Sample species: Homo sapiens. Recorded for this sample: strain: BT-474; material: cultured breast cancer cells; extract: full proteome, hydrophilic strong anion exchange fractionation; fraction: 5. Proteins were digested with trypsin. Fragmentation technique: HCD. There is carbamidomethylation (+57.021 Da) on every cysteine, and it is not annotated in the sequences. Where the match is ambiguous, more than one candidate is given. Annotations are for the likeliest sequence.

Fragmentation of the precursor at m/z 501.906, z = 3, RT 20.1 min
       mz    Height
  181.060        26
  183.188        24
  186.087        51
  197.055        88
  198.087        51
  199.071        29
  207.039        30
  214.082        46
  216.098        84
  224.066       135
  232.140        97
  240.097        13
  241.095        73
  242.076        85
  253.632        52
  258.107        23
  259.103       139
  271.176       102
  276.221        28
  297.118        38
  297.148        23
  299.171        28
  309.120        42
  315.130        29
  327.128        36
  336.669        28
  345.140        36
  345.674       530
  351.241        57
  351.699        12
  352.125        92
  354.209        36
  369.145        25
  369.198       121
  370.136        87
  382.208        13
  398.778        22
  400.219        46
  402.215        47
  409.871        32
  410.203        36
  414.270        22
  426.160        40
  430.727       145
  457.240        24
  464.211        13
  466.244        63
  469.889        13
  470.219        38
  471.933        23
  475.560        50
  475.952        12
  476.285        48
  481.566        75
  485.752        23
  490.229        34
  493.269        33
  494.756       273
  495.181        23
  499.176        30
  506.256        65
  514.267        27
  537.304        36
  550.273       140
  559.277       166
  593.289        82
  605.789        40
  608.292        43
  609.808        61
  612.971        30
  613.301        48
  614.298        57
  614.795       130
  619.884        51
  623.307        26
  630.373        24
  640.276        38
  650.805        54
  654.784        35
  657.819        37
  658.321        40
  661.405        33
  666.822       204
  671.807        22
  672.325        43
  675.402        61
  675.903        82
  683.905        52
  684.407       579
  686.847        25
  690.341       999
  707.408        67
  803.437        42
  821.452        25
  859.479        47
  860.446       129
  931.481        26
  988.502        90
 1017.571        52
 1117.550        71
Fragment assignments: 232.140 (y2 +GR); 369.198 (y3 +H); 506.256 (y4 +H); 253.632 (y4^2); 593.289 (y5 +S); 297.148 (y5^2); 690.341 (y6 +P); 345.674 (y6^2); 402.215 (y7^2 +L); 860.446 (y8 +G); 430.727 (y8^2); 931.481 (y9 +A); 466.244 (y9^2); 988.502 (y10 +G); 494.756 (y10^2); 1117.550 (y11 +E); 559.277 (y11^2); 623.307 (y12^2 +Q); 666.822 (y13^2 +S); 259.103 (b2 +[Carbamyl]-QS); 672.325 (y6-H2O); 336.669 (y6-H2O^2); 457.240 (y9-H2O^2); 485.752 (y10-H2O^2); 550.273 (y11-H2O^2); 614.298 (y12-H2O^2); 614.795 (y12-NH3^2); 657.819 (y13-H2O^2); 241.095 (b2-H2O); 242.076 (b2-NH3); 370.136 (b3-NH3); 499.176 (b4-NH3); 186.087 (internal GAG); 198.087 (internal SQ-H2O); 216.098 (internal SQ); 240.097 (internal QE-H2O); 258.107 (internal QE); 297.118 (internal QEG-H2O); 299.171 (internal GAGL); 315.130 (internal QEG); 327.128 (internal SQE-H2O); 345.140 (internal SQE); 658.321 (y13-H2O^2 13C)
Interpretation: [Carbamyl]-QSQEGAGLPSHHGR
Confidence: 0.99
Close rivals: n/a
Mods: carbamylation on the N-terminus
Calculated monoisotopic mass: 1502.6975 Da
Bonds covered: 12 of 13
Measured neutral mass: 1502.696 Da